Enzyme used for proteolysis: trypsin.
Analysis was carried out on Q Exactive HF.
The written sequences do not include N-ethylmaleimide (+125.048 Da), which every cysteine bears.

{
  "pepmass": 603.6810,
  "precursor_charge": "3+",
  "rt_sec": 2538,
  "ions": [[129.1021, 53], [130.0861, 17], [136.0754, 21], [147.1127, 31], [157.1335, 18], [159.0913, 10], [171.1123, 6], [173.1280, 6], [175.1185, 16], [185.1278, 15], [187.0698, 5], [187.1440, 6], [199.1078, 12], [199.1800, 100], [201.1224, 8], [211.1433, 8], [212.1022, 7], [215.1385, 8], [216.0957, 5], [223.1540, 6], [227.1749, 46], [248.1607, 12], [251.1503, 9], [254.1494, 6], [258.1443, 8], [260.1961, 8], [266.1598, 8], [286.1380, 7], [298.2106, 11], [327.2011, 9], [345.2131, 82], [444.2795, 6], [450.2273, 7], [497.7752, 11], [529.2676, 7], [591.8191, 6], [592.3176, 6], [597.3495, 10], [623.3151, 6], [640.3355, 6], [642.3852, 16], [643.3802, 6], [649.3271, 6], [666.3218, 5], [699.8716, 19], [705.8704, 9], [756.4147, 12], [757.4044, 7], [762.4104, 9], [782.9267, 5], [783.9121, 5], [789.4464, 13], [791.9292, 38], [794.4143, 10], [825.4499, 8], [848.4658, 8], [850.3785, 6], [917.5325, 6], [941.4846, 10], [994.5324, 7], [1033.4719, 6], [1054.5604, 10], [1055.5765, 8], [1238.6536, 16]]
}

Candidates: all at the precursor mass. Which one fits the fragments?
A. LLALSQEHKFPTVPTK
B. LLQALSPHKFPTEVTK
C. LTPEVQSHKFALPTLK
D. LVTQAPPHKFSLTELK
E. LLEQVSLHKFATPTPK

Best fit: A
Ion types: b and y; matched: 14 for A, 6 for B, 5 for C, 3 for D and 5 for E.

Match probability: 99%
Fragment assignments:
- y1-H2O, 129.1021
- y1-NH3, 130.0861
- y1, 147.1127
- internal LA-CO, 157.1335
- internal PT-CO, 171.1123
- internal LS-CO, 173.1280
- internal LA, 185.1278
- internal PT, 199.1078
- a2, 199.1800
- internal LS, 201.1224
- internal SQ, 216.0957
- b2, 227.1749
- y2, 248.1607
- internal HK, 266.1598
- b3, 298.2106
- y3-H2O, 327.2011
- y3, 345.2131
- y4, 444.2795
- y10^2+, 592.3176
- y6, 642.3852
- y12^2+, 699.8716
- y13^2+, 756.4147
- y14-H2O^2+, 782.9267
- y7, 789.4464
- y14^2+, 791.9292
- y15^2+, 848.4658
- y8, 917.5325